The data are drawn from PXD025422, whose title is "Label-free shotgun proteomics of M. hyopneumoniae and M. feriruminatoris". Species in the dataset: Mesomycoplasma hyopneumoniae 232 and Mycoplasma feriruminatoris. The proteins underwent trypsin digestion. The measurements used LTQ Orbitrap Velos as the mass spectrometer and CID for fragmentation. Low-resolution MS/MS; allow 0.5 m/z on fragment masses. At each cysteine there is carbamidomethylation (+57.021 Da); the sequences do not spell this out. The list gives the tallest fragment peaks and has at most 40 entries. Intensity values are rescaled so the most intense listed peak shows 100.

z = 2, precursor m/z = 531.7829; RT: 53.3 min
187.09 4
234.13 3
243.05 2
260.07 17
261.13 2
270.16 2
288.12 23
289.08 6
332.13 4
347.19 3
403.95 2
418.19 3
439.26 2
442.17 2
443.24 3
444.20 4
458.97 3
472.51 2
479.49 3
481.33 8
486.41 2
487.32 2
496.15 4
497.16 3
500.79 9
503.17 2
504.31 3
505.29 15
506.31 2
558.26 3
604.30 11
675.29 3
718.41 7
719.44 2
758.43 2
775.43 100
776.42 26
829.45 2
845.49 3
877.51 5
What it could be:
1. TWGNVSAISK - confident
PTMs: none
Formula: C47H75N13O15
Theoretical neutral mass: 1061.5506 Da
Precursor error: +0.6 ppm
Matched intensity: 77%
Backbone bonds with an ion: 8 of 9
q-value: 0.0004
Protein match: L-ribulose-5-phosphate 4-epimerase (araD, Q600L6)
Location: 32-41
Organism: Mesomycoplasma hyopneumoniae
Precursor neutral mass: 1061.551 Da
Termini: one end was not made by the enzyme
Fragment assignments:
ion	m/z
y2	234.13
a2	260.07
b2-H2O	270.16
b2	288.12
y3	347.19
y4	418.19
b4-NH3	442.17
y9²⁺	481.33
y5-H2O	487.32
y5	505.29
y5 iso1	506.31
b5	558.26
y6	604.30
y7	718.41
y7 iso1	719.44
y8-NH3	758.43
y8	775.43
y8 iso1	776.42
b8	829.45